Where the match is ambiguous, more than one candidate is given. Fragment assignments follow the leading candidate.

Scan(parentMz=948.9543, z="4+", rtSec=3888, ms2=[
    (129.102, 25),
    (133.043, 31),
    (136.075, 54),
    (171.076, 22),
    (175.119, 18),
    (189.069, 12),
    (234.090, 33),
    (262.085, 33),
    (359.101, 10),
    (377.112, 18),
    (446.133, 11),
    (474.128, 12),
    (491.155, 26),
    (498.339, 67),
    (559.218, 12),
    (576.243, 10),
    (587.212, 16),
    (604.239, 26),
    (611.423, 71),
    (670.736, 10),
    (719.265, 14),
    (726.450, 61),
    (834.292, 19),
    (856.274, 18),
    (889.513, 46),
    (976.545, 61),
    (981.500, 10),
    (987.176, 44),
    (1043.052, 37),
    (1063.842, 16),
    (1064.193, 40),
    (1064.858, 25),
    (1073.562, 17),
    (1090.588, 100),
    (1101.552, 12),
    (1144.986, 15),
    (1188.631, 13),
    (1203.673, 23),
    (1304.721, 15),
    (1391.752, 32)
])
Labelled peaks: -
Peptide call: none found
Observed mass: 3791.788 Da

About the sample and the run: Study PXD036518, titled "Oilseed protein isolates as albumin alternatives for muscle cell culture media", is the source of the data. Experimental condition: organism: Brassica napus; material: rapeseed protein isolate; extract: alkaline extraction, acid precipitation, soluble at pH 7.2, ultrafiltration 3 kDa. The sample was digested using trypsin. Fragmentation was carried out by HCD, with Orbitrap Exploris 480 as the instrument.